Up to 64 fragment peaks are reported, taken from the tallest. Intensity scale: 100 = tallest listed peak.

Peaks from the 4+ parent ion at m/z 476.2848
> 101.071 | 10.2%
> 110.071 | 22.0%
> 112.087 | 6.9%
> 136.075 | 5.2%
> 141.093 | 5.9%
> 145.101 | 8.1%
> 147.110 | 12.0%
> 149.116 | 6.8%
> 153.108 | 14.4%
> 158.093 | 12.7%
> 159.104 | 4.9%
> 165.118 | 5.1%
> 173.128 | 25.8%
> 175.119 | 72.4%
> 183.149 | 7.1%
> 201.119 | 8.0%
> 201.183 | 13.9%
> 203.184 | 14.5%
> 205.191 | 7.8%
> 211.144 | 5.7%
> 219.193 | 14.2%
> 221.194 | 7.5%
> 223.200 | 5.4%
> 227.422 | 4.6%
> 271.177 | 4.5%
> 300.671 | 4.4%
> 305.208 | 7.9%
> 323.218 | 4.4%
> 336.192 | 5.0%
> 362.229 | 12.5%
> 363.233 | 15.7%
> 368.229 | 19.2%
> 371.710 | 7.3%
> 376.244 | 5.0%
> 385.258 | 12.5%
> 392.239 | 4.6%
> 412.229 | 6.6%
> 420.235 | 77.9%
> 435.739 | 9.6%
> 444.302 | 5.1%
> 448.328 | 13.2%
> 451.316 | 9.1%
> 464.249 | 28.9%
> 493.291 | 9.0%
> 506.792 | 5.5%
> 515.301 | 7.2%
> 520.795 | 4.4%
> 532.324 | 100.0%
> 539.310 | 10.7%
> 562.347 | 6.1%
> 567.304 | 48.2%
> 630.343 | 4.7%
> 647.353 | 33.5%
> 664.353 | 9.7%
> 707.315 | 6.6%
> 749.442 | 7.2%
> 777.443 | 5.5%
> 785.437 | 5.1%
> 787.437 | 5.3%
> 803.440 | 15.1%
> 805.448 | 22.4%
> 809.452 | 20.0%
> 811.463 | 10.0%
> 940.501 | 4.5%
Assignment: (itraq8)-AHSAAQGLLAVQK(itraq8) (70%)
Precursor neutral mass: 1901.110 Da
Peak labels:
> 101.071 | 10.2% immonium Q
> 110.071 | 22.0% immonium H
> 112.087 | 6.9% none
> 136.075 | 5.2% none
> 141.093 | 5.9% none
> 145.101 | 8.1% none
> 147.110 | 12.0% none
> 149.116 | 6.8% none
> 153.108 | 14.4% none
> 158.093 | 12.7% none
> 159.104 | 4.9% none
> 165.118 | 5.1% none
> 173.128 | 25.8% none
> 175.119 | 72.4% none
> 183.149 | 7.1% none
> 201.119 | 8.0% none
> 201.183 | 13.9% none
> 203.184 | 14.5% none
> 205.191 | 7.8% none
> 211.144 | 5.7% none
> 219.193 | 14.2% none
> 221.194 | 7.5% none
> 223.200 | 5.4% none
> 227.422 | 4.6% none
> 271.177 | 4.5% none
> 300.671 | 4.4% b3^2
> 305.208 | 7.9% none
> 323.218 | 4.4% none
> 336.192 | 5.0% b4^2
> 362.229 | 12.5% none
> 363.233 | 15.7% none
> 368.229 | 19.2% none
> 371.710 | 7.3% b5^2
> 376.244 | 5.0% b1
> 385.258 | 12.5% none
> 392.239 | 4.6% none
> 412.229 | 6.6% none
> 420.235 | 77.9% none
> 435.739 | 9.6% b6^2
> 444.302 | 5.1% none
> 448.328 | 13.2% none
> 451.316 | 9.1% y1
> 464.249 | 28.9% b7^2
> 493.291 | 9.0% none
> 506.792 | 5.5% none
> 515.301 | 7.2% none
> 520.795 | 4.4% b8^2
> 532.324 | 100.0% none
> 539.310 | 10.7% none
> 562.347 | 6.1% y2-NH3
> 567.304 | 48.2% none
> 630.343 | 4.7% none
> 647.353 | 33.5% none
> 664.353 | 9.7% none
> 707.315 | 6.6% none
> 749.442 | 7.2% none
> 777.443 | 5.5% none
> 785.437 | 5.1% none
> 787.437 | 5.3% none
> 803.440 | 15.1% none
> 805.448 | 22.4% none
> 809.452 | 20.0% none
> 811.463 | 10.0% none
> 940.501 | 4.5% none

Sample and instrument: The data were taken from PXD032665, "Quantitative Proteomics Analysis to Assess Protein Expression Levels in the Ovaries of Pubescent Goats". Species of origin: Capra hircus. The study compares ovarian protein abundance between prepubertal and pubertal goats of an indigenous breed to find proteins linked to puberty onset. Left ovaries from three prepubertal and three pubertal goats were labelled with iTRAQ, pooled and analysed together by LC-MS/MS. Conditions of this sample: strain: Anhui white goat; material: ovary; itraq mix: prepubertal and pubertal ovaries. Proteins were digested with trypsin. For these measurements the instrument was Q Exactive HF.